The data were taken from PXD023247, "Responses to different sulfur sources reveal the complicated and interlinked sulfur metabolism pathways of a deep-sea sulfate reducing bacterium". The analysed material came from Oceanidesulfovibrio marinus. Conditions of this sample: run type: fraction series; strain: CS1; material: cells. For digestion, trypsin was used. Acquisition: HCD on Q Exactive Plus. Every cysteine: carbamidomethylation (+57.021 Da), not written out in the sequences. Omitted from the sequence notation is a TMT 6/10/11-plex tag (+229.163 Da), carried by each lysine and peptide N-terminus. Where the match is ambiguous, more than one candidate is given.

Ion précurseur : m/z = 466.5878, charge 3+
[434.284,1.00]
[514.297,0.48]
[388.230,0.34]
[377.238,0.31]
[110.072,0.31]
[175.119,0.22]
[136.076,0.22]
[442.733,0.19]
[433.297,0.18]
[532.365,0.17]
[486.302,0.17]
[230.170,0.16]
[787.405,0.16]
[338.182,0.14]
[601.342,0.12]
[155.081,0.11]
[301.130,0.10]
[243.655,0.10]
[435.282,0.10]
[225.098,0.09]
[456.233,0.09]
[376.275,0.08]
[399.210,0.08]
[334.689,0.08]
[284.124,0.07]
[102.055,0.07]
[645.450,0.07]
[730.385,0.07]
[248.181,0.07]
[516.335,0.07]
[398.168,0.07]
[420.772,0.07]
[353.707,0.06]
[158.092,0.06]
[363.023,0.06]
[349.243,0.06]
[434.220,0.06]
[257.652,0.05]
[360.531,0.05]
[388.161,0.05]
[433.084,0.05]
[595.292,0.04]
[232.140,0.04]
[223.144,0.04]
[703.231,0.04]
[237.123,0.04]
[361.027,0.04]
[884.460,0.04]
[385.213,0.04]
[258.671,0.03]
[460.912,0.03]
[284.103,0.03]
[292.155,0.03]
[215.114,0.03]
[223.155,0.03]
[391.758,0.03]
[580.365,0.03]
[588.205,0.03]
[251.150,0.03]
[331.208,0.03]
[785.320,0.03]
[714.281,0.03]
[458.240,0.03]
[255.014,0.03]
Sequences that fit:
#1 FHPGENVGVGR: 99%
Elemental formula: C59[13C]4H97N18[15N]O17; Calculated monoisotopic mass: 1396.7414 Da; Share of listed intensity explained: 51%; Bonds covered: 10 of 10; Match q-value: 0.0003; Protein: Large ribosomal subunit protein bL27 (rpmA, A0A6P1ZJZ6); Protein's organism: Oceanidesulfovibrio marinus; Measured neutral mass: 1396.742 Da
Fragment ions:
y1: 175.119
y2: 232.140
y3: 331.208
y4: 388.230
y6: 601.342
y7: 730.385
y8: 787.405
y9: 884.460
y9(2+): 442.733
b1: 377.238
b2: 514.297
b2(2+): 257.652
b4(2+): 334.689
b5(2+): 399.210
b6(2+): 456.233
y1-NH3: 158.092
y2-NH3: 215.114
y9-NH3(2+): 434.220
a1: 349.243
a2: 486.302
prec-NH3(3+): 460.912
internal PG: 155.081
internal PGE: 284.124
internal PGEN: 398.168
E immonium: 102.055
H immonium: 110.072
intact tag: 230.170